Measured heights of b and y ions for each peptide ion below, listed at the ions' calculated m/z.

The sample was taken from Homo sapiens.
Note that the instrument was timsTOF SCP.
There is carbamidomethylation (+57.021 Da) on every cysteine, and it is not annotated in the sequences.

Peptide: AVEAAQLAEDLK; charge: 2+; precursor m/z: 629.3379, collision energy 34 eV
```text
[260.197,75] [y2]
[300.155,48] [b3]
[371.193,41] [b4]
[375.224,54] [y3]
[442.230,43] [b5]
[504.266,99] [y4]
[575.304,100] [y5]
[688.388,30] [y6]
[816.446,30] [y7]
[883.452,37] [b9]
[887.483,38] [y8]
[958.520,33] [y9]
[1087.563,49] [y10]
```

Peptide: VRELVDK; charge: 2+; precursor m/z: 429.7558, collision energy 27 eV
```text
[256.177,93] [b2]
[262.140,81] [y2]
[361.208,46] [y3]
[385.219,26] [b3]
[474.292,55] [y4]
[498.303,96] [b4]
[597.372,68] [b5]
[712.399,100] [b6]
[759.436,82] [y6]
```

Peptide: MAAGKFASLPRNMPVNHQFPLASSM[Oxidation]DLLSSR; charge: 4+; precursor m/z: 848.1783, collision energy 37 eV
```text
[382.692,68] [b8^2]
[487.760,81] [b10^2]
[720.364,39] [y13^2]
[764.376,75] [b8]
[837.413,100] [y7]
[843.434,16] [b16^2]
[852.922,75] [y15^2]
[1073.525,58] [y19^2]
[1098.054,49] [b20^2]
[1208.597,85] [y21^2]
```